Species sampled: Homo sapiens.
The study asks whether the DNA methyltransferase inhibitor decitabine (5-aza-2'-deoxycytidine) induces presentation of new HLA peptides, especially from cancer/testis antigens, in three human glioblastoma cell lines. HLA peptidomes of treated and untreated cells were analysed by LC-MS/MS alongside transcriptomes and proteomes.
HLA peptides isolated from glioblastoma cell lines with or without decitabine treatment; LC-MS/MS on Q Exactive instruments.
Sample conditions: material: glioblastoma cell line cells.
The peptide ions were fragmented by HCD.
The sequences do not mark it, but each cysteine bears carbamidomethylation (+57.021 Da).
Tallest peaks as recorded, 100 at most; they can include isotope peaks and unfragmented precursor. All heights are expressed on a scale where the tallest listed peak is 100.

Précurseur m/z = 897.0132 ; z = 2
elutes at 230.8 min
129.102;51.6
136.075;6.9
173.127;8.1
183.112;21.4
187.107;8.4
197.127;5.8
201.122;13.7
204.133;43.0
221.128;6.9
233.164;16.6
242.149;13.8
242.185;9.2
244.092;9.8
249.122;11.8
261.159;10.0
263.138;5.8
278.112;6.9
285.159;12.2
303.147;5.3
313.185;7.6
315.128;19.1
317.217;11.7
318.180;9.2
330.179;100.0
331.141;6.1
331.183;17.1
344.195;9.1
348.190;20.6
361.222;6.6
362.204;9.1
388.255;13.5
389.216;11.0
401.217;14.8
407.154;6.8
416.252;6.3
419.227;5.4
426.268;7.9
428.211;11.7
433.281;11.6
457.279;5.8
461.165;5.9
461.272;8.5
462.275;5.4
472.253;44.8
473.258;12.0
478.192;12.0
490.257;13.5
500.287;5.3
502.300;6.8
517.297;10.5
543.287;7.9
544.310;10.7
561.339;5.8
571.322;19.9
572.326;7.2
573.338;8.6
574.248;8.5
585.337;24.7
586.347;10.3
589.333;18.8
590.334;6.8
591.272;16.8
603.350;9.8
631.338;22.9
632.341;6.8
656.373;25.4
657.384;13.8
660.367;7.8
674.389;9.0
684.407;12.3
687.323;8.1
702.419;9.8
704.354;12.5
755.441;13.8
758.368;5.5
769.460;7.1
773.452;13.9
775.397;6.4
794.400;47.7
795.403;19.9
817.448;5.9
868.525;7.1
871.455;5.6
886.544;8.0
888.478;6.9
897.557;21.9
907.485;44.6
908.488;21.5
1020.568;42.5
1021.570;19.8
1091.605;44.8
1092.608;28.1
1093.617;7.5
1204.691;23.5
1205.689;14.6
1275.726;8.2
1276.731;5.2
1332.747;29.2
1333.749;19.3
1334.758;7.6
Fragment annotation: imm(Y) (136.075), a2 (173.127), b2-H2O (183.112), y2-NH3 (187.107), b2 (201.122), y2 (204.133), internal-TF-CO (221.128), internal-FL-CO (233.164), internal-LGA (242.149), internal-LK (242.185), internal-NE (244.092), internal-TF (249.122), internal-FL (261.159), internal-YN (278.112), internal-GALA (313.185), internal-NEA (315.128), y3 (317.217), internal-FLG (318.180), b3-H2O (330.179), b3-H2O isotope (331.183), internal-TFL-H2O (344.195), b3 (348.190), internal-TFL (362.204), y4 (388.255), internal-FLGA (389.216), internal-YNE (407.154), internal-TFLG (419.227), internal-NEAL (428.211), a4 (433.281), b4 (461.272), b4 isotope (462.275), internal-YNEA (478.192), b5-H2O (500.287), y5 (517.297), a6 (561.339), b6-H2O (571.322), b6-H2O isotope (572.326), b6 (589.333), b6 isotope (590.334), y6 (631.338), y6 isotope (632.341), b7-H2O (684.407), b7 (702.419), b8-H2O (755.441), b8 (773.452), y7 (794.400), y7 isotope (795.403), b9-H2O (868.525), b9 (886.544), y8 (907.485), y8 isotope (908.488), y9 (1020.568), y9 isotope (1021.570), y10 (1091.605), y10 isotope (1092.608), y10 2nd isotope (1093.617), y11 (1204.691), y11 isotope (1205.689), y12 (1275.726), y12 isotope (1276.731), y13 (1332.747), y13 isotope (1333.749), y13 2nd isotope (1334.758)
Sequence: VTFLGALALIYNEALKG [confident]
Modified residues: none
Calculated monoisotopic mass: 1792.0135 Da
Mass error: -0.9 ppm
Explained intensity: 70%
Protein match: Protein S100-A6 (S100A6, P06703)
Species: Homo sapiens
Measured neutral mass: 1792.012 Da